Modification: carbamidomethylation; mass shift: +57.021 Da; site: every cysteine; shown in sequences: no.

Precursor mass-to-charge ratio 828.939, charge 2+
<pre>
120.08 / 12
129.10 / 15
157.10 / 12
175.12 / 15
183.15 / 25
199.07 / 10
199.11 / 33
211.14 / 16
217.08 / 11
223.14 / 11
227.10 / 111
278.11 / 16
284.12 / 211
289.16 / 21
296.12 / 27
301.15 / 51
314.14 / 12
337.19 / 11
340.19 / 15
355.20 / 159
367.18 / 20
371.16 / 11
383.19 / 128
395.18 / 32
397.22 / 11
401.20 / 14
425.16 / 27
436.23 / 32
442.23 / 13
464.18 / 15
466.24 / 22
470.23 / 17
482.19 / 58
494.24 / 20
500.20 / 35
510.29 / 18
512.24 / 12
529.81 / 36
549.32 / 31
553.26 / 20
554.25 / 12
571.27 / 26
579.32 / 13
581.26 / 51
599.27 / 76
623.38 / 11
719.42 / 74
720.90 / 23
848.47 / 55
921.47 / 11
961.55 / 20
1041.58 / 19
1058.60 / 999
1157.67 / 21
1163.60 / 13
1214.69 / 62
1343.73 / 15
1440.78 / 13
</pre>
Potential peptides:
  ESPEGVPIEGIIFGGR (99%)
Molecular formula: C74H117N19O24 | Theoretical neutral mass: 1655.8519 Da | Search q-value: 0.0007 | From protein: Phosphoenolpyruvate carboxykinase, cytosolic [GTP] (PCK1, P35558) | Precursor neutral mass: 1655.863 Da | Termini: one end was not made by the enzyme
Marked peaks:
- y1, 175.12
- y3, 289.16
- y4, 436.23
- y5, 549.32
- y7, 719.42
- y8, 848.47
- y9, 961.55
- y10, 1058.60
- y10++, 529.81
- y11, 1157.67
- y12, 1214.69
- y13, 1343.73
- y14, 1440.78
- y14++, 720.90
- b2, 217.08
- b3, 314.14
- b5, 500.20
- b6, 599.27
- y10-NH3, 1041.58
- b2-H2O, 199.07
- b3-H2O, 296.12
- b4-H2O, 425.16
- b5-H2O, 482.19
- b6-H2O, 581.26
- a6, 571.27
- int(GV-CO), 129.10
- int(GV), 157.10
- int(PI-CO), 183.15
- int(PE-CO), 199.11
- int(PI), 211.14
- int(PE), 227.10
- int(PEG), 284.12
- int(PIE), 340.19
- int(SPEG), 371.16
- int(PEGV), 383.19
- int(PIEGI), 510.29
- int(PIEGII), 623.38
- imm(F), 120.08

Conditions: Origin (species): Homo sapiens. The sample was digested using trypsin. Data were collected with HCD fragmentation on Q Exactive.